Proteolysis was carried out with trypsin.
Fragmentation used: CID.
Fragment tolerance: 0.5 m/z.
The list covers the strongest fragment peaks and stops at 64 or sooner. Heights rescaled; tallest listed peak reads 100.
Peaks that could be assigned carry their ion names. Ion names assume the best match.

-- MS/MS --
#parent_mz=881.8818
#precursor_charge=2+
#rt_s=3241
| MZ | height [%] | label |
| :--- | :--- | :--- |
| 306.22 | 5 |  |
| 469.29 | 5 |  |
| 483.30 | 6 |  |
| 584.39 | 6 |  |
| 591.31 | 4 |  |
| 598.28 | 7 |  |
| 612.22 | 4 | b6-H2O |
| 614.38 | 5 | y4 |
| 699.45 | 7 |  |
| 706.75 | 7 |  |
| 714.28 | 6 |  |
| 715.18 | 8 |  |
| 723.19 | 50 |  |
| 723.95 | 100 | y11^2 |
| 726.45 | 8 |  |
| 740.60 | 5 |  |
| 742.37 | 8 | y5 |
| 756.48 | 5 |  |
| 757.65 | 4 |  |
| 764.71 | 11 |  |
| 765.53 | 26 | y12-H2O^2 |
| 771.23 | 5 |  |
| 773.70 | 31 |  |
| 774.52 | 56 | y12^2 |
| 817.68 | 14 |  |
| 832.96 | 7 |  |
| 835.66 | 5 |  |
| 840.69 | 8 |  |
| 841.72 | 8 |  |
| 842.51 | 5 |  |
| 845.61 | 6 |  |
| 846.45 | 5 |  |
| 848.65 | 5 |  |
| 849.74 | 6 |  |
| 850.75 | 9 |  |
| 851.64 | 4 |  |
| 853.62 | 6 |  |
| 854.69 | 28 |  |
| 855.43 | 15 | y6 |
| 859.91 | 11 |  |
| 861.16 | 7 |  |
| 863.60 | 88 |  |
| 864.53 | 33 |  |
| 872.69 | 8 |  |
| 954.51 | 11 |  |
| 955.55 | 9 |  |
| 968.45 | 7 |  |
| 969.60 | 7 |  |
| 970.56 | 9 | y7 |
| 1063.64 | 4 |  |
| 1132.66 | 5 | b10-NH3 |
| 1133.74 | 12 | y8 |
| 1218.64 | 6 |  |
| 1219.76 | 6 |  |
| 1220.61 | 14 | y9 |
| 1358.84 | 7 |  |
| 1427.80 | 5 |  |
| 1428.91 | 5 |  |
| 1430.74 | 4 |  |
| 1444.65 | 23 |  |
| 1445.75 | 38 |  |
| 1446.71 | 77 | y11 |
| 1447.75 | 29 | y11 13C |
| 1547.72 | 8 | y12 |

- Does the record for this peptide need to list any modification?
  Reportable modification: yes; oxidation on M13.

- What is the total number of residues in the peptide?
  14 residues long.

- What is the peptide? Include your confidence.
  NTTPESYDLQEYM(ox)R
Posterior probability: 99%
Alternatives: none close

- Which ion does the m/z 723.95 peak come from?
  The ion observed at m/z 723.95 is y11^2. It represents the last 11 residues (PESYDLQEYMR), charge 2+.